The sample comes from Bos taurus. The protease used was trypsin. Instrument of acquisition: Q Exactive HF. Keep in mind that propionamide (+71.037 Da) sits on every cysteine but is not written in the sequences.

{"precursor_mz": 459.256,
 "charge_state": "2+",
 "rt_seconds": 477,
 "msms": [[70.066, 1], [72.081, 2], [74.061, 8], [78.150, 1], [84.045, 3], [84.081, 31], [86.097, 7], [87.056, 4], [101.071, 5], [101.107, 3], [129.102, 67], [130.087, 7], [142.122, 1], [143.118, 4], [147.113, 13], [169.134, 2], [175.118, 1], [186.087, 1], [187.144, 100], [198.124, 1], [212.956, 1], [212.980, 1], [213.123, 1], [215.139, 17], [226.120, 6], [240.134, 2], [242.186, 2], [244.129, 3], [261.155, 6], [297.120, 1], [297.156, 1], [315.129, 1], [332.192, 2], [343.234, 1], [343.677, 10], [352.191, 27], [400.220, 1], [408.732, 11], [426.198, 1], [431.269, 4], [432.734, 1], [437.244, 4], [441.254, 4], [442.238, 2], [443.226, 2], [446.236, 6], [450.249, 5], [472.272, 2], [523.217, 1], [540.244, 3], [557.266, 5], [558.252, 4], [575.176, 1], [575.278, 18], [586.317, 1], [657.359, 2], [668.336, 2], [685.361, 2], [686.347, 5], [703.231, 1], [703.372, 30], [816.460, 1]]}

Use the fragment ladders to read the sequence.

For precursor m/z 459.256 and charge 2+: neutral mass 916.497 Da.

y series read C-terminus first; origin at water plus a proton (19.018):
y1 147.113: +128.095 = K
y2 261.155: +114.042 = N
y3 332.192: +71.037 = A
y4 446.236: +114.044 = N
y5 575.278: +129.042 = E
y6 703.372: +128.094 = K
y7 816.460: +113.088 = L/I
The whole peptide (MH+) lies 101.04 above the last y ion, matching T

In the b series, reading runs from the N-terminus and begins at a proton (1.007):
b2 215.139: +214.132 = possibly L/I + T
b3 343.234: +128.095 = K
b4 472.272: +129.038 = E
b5 586.317: +114.045 = N
b6 657.359: +71.042 = A
What is left from the last b ion to MH+ less water: 242.14 = possibly E + L/I, or K + N

TLKENANK is the matched peptide, and its calculated mass is 916.498 Da. Note that the steps do not separate L from I.

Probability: 0.99
Annotation:
| m/z | ion |
|---|---|
| 147.113 | y1 |
| 261.155 | y2 |
| 332.192 | y3 |
| 446.236 | y4 |
| 575.278 | y5 |
| 703.372 | y6 |
| 352.191 | y6^2 |
| 816.460 | y7 |
| 408.732 | y7^2 |
| 215.139 | b2 |
| 343.234 | b3 |
| 472.272 | b4 |
| 586.317 | b5 |
| 657.359 | b6 |
| 129.102 | y1-18 |
| 130.087 | y1-17 |
| 244.129 | y2-17 |
| 557.266 | y5-18 |
| 558.252 | y5-17 |
| 685.361 | y6-18 |
| 686.347 | y6-17 |
| 343.677 | y6-17^2 |
| 400.220 | y7-17^2 |
| 74.061 | a1 |
| 187.144 | a2 |
| 450.249 | parent-18^2 |
| 186.087 | internal NA |
| 242.186 | internal LK |
| 297.120 | internal ENA-18 |
| 315.129 | internal ENA |
| 443.226 | internal KENA |
| 84.045 | E-18 immonium |
| 84.081 | K-17 immonium |
| 86.097 | L/I immonium |
| 87.056 | N immonium |
| 101.107 | K immonium |